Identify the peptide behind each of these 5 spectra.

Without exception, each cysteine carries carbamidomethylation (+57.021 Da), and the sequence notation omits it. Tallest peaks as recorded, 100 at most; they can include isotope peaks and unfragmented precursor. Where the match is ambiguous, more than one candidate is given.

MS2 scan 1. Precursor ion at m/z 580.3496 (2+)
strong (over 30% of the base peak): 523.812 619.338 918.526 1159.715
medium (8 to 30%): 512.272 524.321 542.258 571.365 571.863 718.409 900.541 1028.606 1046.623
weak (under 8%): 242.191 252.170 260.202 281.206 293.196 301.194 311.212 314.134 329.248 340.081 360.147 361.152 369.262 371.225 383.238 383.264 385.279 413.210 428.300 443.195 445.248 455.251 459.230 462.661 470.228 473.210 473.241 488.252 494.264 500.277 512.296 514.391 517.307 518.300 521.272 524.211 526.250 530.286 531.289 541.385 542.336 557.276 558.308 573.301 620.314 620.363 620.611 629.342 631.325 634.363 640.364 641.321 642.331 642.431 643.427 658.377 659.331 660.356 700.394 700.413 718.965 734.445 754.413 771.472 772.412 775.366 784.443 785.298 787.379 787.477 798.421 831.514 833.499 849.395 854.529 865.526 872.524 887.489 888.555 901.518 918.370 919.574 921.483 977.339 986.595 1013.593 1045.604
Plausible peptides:
  IKSLVTEELK [0.99]
Mass error: -1.2 ppm
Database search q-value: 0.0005
Ion assignments: b2 at 242.191, y2 at 260.202, b3-H2O at 311.212, TEE internal at 360.147, TEE internal isotope at 361.152, y4-H2O at 500.277, y9++ at 523.812, b5 at 541.385, y5 at 619.338, b6 at 642.431, y6-H2O at 700.394, y6 at 718.409, b7 at 771.472, y8 at 918.526, b9 at 1013.593, y9-H2O at 1028.606, y9 at 1046.623, precursor at 1159.715

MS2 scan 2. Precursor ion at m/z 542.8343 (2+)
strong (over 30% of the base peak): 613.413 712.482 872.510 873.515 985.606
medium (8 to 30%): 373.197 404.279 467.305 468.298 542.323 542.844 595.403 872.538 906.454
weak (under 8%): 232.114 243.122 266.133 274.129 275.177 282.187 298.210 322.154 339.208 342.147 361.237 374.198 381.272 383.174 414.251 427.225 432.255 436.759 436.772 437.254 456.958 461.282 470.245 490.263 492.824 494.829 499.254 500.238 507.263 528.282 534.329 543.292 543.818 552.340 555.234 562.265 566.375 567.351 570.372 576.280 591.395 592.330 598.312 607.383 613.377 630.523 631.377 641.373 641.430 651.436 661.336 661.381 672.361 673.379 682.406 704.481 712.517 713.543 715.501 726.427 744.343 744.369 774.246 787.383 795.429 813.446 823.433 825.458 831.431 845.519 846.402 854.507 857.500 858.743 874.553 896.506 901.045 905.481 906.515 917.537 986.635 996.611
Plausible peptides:
  VLCVPLGAKK [0.90]
Mass error: +6.1 ppm
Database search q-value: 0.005
Ion assignments: PLGA internal at 339.208, b3 at 373.197, b3 isotope at 374.198, y8++ at 436.759, PLGAK internal at 467.305, precursor-NH3++ at 534.329, y6 at 613.413, b6 at 682.406, y7 at 712.482, y8 at 872.510, y8 isotope at 873.515, y9 at 985.606

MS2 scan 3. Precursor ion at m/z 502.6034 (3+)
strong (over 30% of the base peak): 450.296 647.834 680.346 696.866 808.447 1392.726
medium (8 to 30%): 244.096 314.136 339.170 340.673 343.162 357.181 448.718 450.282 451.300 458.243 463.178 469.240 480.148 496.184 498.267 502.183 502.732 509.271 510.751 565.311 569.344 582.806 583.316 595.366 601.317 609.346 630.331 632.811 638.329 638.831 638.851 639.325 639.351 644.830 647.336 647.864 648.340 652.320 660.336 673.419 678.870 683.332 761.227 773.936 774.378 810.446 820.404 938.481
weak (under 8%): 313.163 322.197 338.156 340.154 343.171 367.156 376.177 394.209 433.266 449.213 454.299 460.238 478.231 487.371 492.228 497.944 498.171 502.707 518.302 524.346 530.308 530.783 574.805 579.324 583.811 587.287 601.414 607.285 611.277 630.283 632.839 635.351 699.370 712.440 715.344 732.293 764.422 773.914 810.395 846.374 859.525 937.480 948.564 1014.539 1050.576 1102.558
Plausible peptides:
  LVENLEKDDFRK [0.99]
Mass error: -0.1 ppm
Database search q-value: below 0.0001
Ion assignments: ENL-H2O internal at 339.170, y5++ at 340.673, VEN internal at 343.162, ENL internal at 357.181, y3-NH3 at 433.266, y3 at 450.282, y7-H2O++ at 460.238, y7++ at 469.240, y4 at 565.311, b5 at 569.344, y9++ at 582.806, y10-H2O++ at 638.329, y10-H2O++ isotope at 638.831, y10++ at 647.336, y5 at 680.346, y11++ at 696.866, b7-H2O at 808.447, y7 at 937.480, y8 at 1050.576, y11 at 1392.726

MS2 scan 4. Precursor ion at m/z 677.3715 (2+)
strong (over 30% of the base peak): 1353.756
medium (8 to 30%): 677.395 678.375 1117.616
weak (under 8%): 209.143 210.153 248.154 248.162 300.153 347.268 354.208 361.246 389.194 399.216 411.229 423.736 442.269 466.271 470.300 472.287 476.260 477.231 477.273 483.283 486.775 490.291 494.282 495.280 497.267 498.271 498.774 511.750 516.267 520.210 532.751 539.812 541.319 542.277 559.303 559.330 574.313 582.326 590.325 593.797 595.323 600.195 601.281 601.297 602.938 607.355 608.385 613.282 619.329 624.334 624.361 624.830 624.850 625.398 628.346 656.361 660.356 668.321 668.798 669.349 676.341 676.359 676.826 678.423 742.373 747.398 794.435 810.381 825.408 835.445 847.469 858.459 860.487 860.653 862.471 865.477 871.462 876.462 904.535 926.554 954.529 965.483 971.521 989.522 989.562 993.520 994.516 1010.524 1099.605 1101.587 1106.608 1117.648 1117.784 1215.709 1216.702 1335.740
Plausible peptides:
  HVKELAGEELTK [0.90]
Mass error: -1.1 ppm
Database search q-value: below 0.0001
Ion assignments: a2 at 209.143, y2 at 248.162, y3 at 361.246, b8-H2O++ at 423.736, y4-H2O at 472.287, b4-H2O at 476.260, y4 at 490.291, b4 at 494.282, b9++ at 497.267, y10++ at 559.303, b5-NH3 at 590.325, b11-H2O++ at 595.323, b5 at 607.355, y5 at 619.329, y7 at 747.398, y8 at 860.487, y9-H2O at 971.521, y9 at 989.522, b9 at 993.520, b9 isotope at 994.516, y10-H2O at 1099.605, b10 at 1106.608, y10 at 1117.616

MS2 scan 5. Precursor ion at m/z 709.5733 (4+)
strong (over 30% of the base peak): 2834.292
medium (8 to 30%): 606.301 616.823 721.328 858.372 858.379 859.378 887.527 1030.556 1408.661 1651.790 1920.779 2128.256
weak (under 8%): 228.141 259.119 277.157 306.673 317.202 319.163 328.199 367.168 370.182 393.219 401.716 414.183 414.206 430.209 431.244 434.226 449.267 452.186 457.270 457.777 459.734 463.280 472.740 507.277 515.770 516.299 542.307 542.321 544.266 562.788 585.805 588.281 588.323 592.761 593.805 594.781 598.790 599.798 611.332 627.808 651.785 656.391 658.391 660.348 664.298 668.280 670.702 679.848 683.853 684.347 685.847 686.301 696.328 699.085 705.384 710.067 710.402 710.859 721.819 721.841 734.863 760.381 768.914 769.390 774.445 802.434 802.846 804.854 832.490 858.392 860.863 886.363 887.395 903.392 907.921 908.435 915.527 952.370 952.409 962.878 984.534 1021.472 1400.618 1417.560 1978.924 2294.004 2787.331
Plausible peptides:
  RQEKPYIDSNYAADYYHDSEAGSR [0.90]
Mass error: +3.8 ppm
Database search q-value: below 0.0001
Ion assignments: b6++ at 401.716, b3 at 414.206, b8++ at 515.770, b4 at 542.307, y6-H2O at 588.281, y10++ at 592.761, y6 at 606.301, y7 at 721.328, b13-NH3++ at 760.381, b6 at 802.434, y14++ at 802.846, y8 at 858.372, y8 isotope at 859.378, y16++ at 903.392, b15++ at 907.921, b7 at 915.527, y17-NH3++ at 952.370, b8 at 1030.556, b14 at 1651.790, y17 at 1920.779, y20 at 2294.004

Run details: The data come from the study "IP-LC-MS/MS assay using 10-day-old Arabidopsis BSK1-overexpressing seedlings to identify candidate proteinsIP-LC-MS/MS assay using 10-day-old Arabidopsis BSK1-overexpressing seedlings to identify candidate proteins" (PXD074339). The sample was sourced from Arabidopsis thaliana. Sample details: material: seedlings; time: 10 days; extract: anti-GFP immunoprecipitation. The protease here was trypsin. Which instrument and fragmentation? timsTOF Pro and CID.